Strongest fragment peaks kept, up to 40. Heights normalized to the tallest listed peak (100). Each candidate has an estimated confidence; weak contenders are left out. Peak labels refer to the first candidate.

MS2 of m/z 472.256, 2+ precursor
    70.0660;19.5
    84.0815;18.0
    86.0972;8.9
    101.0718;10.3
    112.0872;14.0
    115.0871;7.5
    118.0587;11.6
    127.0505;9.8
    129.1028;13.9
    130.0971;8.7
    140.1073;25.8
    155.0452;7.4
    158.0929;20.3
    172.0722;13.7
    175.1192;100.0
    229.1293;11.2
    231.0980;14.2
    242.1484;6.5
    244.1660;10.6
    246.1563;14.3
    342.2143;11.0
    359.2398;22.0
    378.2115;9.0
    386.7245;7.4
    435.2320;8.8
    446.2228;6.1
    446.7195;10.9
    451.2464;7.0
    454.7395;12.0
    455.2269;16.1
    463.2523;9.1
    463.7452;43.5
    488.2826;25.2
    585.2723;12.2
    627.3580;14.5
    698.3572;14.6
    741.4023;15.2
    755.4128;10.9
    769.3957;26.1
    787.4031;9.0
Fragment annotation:
mz,ion
86.0972,imm L/I
101.0718,imm Q
112.0872,imm R-NH3
155.0452,b(2)-NH3
158.0929,y(1)-NH3
172.0722,b(2)
175.1192,y(1)
229.1293,y(2)-NH3
246.1563,y(2)
342.2143,y(3)-NH3
359.2398,y(3)
378.2115,y(6)-NH3 2+
386.7245,y(6) 2+
435.2320,y(7)-NH3 2+
463.2523,p-H2O 2+
463.7452,p-NH3 2+
488.2826,y(4)
585.2723,b(5)
627.3580,y(5)-NH3
698.3572,b(6)
741.4023,a(7)
755.4128,y(6)-NH3
769.3957,b(7)
Match: GNQRELAR
Chance of being right: 0.98
Chemical formula: C37H66N16O13; Calculated monoisotopic mass: 942.4995 Da; Stretches of unproven order: G1-N2, Q3-R4

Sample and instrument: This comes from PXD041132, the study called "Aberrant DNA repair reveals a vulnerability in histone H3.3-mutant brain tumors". Biological source: Homo sapiens. Experimental condition: strain: U2OS; material: cells (histone gel bands from total extract). Proteins were digested with trypsin. Spectra were acquired by HCD fragmentation; the instrument was Q Exactive HF.